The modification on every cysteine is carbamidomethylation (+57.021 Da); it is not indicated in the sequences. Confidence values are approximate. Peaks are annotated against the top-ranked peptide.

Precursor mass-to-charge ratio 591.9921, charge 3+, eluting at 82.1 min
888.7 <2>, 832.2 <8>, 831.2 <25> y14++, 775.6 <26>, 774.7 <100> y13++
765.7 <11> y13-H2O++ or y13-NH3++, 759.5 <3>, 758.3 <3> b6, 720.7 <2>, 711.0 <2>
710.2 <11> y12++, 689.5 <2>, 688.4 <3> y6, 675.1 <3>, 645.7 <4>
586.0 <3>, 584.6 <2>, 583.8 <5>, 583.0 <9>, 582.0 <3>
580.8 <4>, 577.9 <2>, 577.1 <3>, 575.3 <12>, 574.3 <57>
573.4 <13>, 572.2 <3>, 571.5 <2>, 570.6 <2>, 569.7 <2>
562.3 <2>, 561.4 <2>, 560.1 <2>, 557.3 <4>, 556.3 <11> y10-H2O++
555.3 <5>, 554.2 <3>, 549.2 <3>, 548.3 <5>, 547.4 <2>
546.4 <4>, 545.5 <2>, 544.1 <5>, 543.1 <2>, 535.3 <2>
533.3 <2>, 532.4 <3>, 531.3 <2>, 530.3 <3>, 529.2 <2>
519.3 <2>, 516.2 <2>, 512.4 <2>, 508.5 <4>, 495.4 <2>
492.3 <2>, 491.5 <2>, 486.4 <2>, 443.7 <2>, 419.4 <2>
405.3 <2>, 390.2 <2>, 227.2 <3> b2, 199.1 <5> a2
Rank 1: ILEECLKEASDILLK
Probability correct: 98%
Error: -2.8 ppm
Intensity explained: 41%
Protein: ATP-dependent zinc metalloprotease FtsH (ftsH, B7J0N5)
Location: 570-584
Organism: Borreliella burgdorferi
Measured neutral mass: 1772.954 Da
Stretches of unproven order: E4-L6, K7-A9, S10-K15

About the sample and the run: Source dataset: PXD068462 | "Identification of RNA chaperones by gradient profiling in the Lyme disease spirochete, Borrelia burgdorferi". The sample derives from Borreliella burgdorferi. The sample: run type: fraction series; strain: B31-5A4; material: cell lysate; medium: BSK-II medium; extract: glycerol gradient 10-40% fraction; fraction: fraction 7. Protein cleavage by trypsin. Fragmentation: CID; instrument: LTQ Orbitrap Velos. Fragment m/z values are accurate only to about 0.5.